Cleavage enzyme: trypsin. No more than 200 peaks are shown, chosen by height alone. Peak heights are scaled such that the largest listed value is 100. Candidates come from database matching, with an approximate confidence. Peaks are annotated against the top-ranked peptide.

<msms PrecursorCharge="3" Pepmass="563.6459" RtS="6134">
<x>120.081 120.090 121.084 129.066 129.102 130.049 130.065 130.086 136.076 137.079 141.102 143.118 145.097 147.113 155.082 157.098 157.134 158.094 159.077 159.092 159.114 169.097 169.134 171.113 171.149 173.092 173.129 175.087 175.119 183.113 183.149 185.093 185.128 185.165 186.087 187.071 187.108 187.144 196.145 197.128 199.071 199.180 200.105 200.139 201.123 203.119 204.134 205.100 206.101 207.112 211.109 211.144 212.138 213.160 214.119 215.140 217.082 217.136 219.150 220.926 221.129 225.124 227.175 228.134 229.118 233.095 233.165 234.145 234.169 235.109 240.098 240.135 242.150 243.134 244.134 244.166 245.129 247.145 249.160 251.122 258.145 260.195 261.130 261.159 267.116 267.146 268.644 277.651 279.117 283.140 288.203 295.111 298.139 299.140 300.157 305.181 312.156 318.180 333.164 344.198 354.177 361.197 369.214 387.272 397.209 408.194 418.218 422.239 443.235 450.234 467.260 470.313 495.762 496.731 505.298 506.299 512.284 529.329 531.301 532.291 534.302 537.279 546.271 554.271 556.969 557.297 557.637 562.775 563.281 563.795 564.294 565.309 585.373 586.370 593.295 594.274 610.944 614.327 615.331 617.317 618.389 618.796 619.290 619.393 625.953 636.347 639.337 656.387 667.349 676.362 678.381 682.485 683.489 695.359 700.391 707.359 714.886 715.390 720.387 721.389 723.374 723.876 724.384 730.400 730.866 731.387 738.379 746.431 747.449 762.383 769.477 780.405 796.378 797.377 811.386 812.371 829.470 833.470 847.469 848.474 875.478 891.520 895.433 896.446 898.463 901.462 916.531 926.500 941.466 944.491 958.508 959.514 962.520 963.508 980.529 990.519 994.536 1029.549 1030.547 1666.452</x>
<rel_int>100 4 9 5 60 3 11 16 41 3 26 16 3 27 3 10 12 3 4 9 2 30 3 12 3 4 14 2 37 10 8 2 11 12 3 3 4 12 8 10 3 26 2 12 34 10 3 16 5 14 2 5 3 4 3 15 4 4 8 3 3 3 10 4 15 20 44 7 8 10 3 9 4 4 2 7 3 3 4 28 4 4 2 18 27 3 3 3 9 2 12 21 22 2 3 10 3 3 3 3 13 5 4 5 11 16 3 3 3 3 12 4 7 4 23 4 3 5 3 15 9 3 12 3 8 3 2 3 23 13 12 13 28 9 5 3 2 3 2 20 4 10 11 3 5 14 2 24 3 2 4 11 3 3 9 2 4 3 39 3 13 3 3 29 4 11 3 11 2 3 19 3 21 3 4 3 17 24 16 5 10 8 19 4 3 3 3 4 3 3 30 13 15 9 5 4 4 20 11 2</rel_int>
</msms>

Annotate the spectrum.
147.11 is y1 +K, 234.15 is y2 +S, 305.18 is y3 +A, 505.30 is y5 +SL, 618.39 is y6 +I, 746.43 is y7 +Q, 875.48 is y8 +E, 962.52 is y9 +S, 714.89 is y14(2+), 261.16 is b2 +LF, 614.33 is b6, 129.10 is y1-H2O, 130.09 is y1-NH3, 201.12 is y4-NH3(2+), 944.49 is y9-H2O, 233.17 is a2, 240.14 is int PAA, 354.18 is int PAAN, 467.26 is int PAANI, 120.08 is imm F, 121.08 is imm F 13C, 234.17 is a2 13C, 506.30 is y5 13C, 615.33 is b6 13C, 619.39 is y6 13C, 715.39 is y14(2+) 13C

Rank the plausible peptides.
{"LFPAANISEQISLASK": "99%"}